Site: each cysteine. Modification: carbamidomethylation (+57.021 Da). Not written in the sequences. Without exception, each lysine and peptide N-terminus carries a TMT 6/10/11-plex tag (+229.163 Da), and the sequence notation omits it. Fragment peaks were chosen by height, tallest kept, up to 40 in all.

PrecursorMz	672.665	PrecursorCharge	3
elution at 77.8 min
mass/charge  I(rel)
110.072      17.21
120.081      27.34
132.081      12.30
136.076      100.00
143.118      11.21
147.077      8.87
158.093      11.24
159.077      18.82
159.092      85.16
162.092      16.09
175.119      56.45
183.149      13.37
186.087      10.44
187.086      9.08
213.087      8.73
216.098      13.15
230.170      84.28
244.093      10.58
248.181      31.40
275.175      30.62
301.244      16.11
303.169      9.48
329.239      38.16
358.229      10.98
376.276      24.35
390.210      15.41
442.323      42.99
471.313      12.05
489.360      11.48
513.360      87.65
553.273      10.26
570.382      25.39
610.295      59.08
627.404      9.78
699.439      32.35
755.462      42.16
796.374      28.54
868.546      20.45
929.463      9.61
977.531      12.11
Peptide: VIAWYDNEWGYSQR
Conf.: 99%
Elemental formula: C91[13C]4H131N22[15N]O26; Monoisotopic mass: 2014.9740 Da; Matched intensity: 64%; Precursor neutral mass: 2014.973 Da
Marked peaks:
m/z 136.076: Y immonium
m/z 158.093: y_1-NH3
m/z 159.092: W immonium
m/z 175.119: y_1
m/z 216.098: SQ internal
m/z 230.170: whole tag
m/z 244.093: NE internal
m/z 301.244: a_1
m/z 329.239: b_1
m/z 390.210: y_3
m/z 442.323: b_2
m/z 513.360: b_3
m/z 553.273: y_4
m/z 610.295: y_5
m/z 699.439: b_4
m/z 796.374: y_6
m/z 977.531: b_6

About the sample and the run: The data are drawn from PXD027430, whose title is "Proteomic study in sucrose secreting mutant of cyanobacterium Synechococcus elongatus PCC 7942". This one is from Synechococcus elongatus PCC 7942 = FACHB-805. Sample conditions: strain: PCC 7942. The protease here was trypsin. Acquired on Q Exactive HF.